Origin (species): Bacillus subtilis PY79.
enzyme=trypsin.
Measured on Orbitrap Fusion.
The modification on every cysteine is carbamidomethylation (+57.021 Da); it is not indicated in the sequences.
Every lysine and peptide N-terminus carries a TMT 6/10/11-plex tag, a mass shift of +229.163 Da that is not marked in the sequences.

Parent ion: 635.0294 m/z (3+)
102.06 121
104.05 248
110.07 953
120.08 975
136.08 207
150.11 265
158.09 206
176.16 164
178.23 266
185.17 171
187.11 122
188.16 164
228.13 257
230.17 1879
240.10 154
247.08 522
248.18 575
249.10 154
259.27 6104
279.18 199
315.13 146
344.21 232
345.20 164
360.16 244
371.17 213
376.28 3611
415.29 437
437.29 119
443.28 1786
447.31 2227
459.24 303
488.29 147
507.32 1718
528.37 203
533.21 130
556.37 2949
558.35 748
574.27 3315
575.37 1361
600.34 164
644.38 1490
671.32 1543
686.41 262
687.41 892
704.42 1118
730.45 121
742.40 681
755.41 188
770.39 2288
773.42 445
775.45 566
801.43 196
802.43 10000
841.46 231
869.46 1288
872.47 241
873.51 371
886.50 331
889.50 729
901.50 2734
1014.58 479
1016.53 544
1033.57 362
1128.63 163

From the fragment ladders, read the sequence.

The neutral mass of the precursor (m/z 635.0294, 3+) is 1902.066 Da.

y ions in order from the C-terminus, measured from water plus a proton (19.018):
y1 376.28: +357.26 = K(+229.16)
y2 447.31: +71.03 = A
y3 575.37: +128.06 = Q
y4 704.42: +129.05 = E
y5 775.45: +71.03 = A
y6 889.50: +114.05 = N
Step from the last y ion to MH+: 1013.57 = unidentified residues

The b-ion series, read from the N-terminus, with a start of 1.007 (one proton):
b? 344.21: +343.20 = tentatively N, or G + G, after taking off the terminal +229.16
b? 443.28: +99.07 = V
b? 556.37: +113.09 = L/I
b? 687.41: +131.04 = M
b? 802.43: +115.02 = D
b? 901.50: +99.07 = V
b? 1014.58: +113.08 = L/I
b? 1128.63: +114.05 = N

From these steps alone: (343.20 Da)VLMDVLNAEQAK. I and L are not distinguished.

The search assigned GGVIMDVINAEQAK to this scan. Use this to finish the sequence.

- [TMT6plex]-GG: calculated 343.206, observed 343.20
The whole peptide comes to 1902.065 Da, against 1902.066 measured.

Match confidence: very strong
Ion assignments: {"376.28": "y1", "447.31": "y2", "575.37": "y3", "704.42": "y4", "775.45": "y5", "889.50": "y6", "344.21": "b2", "443.28": "b3", "556.37": "b4", "687.41": "b5", "802.43": "b6", "901.50": "b7", "1014.58": "b8", "1128.63": "b9", "558.35": "y3-NH3", "686.41": "y4-H2O", "872.47": "y6-NH3", "415.29": "a3", "528.37": "a4", "873.51": "a7", "228.13": "IN internal", "247.08": "MD internal", "315.13": "NAE internal", "360.16": "IMD internal", "102.06": "E immonium", "104.05": "M immonium", "230.17": "cleaved tag"}